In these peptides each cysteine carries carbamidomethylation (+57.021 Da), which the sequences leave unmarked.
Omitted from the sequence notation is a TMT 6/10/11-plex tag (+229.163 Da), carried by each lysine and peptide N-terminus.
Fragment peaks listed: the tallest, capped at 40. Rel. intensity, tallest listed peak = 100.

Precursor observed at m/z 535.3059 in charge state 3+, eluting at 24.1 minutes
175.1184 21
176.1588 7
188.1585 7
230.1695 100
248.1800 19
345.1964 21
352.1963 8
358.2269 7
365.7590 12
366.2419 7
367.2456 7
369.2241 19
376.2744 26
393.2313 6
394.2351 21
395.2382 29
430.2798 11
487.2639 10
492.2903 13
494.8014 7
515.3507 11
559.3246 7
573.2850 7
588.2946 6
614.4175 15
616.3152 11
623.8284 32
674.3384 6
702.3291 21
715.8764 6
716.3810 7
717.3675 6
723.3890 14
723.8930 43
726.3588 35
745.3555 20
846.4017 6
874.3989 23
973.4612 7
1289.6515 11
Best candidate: QEEEEVVRK
Certainty: almost certain
Mods: only the fixed ones | Elemental formula: C63[13C]8H120N16[15N]2O23 | Calculated mass: 1602.8983 Da | Share of listed intensity explained: 42% | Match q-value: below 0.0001 | Protein match: YTH domain-containing family protein 1 (YTHDF1, Q9BYJ9) | Protein positions: 543-551 | Neutral mass: 1602.896 Da
Peak assignments: 230.1695: intact tag, 358.2269: b1, 365.7590: y4²⁺, 376.2744: y1, 430.2798: y5²⁺, 487.2639: b2, 494.8014: y6²⁺, 515.3507: y2-NH3, 559.3246: y7²⁺, 614.4175: y3-NH3, 616.3152: b3, 745.3555: b4, 846.4017: a5, 874.3989: b5, 973.4612: b6

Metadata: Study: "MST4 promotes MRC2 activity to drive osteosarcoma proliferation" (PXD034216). Material from Homo sapiens was analysed. Sample conditions: strain: SaOS-2; material: osteosarcoma cells; tmt mix: MST4 overexpression and empty vector control, three replicates each. The peptides result from digestion with trypsin. Mass spectrometer Orbitrap Fusion, fragmentation HCD.